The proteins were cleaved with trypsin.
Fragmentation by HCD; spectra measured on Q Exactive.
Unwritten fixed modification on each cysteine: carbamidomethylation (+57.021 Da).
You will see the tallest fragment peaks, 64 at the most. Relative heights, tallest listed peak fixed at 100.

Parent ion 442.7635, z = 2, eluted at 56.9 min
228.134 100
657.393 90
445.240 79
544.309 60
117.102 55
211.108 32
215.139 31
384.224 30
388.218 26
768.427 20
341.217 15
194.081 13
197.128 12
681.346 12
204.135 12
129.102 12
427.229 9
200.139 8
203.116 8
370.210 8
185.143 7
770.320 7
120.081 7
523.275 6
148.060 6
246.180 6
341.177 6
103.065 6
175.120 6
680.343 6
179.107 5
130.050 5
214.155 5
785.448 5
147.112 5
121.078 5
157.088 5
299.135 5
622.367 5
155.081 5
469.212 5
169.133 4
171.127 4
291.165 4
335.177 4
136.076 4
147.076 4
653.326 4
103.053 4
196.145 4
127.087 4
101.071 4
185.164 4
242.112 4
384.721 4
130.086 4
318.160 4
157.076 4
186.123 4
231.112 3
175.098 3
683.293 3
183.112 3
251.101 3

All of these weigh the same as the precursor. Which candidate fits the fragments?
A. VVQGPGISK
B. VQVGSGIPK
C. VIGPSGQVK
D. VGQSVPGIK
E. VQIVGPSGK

It's E: VQIVGPSGK. b and y ions matched to peaks: 3 for A, 5 for B, 3 for C, 2 for D and 10 for E.

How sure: 0.99
Annotation:
228.13 → b2+
657.39 → y7+
445.24 → y5+
544.31 → y6+
211.11 → b2-NH3+
384.22 → y8-H2O++
388.22 → y4+
768.43 → y8-NH3+
341.22 → b3+
204.14 → y2+
129.10 → y1-H2O+
427.23 → y5-H2O+
200.14 → a2+
370.21 → y4-H2O+
785.45 → y8+
147.11 → y1+
299.14 → internal-GPSG
155.08 → internal-GP
291.17 → y3+
127.09 → internal-GP-CO
101.07 → immonium Q
242.11 → internal-GPS
130.09 → y1-NH3+
186.12 → y2-H2O+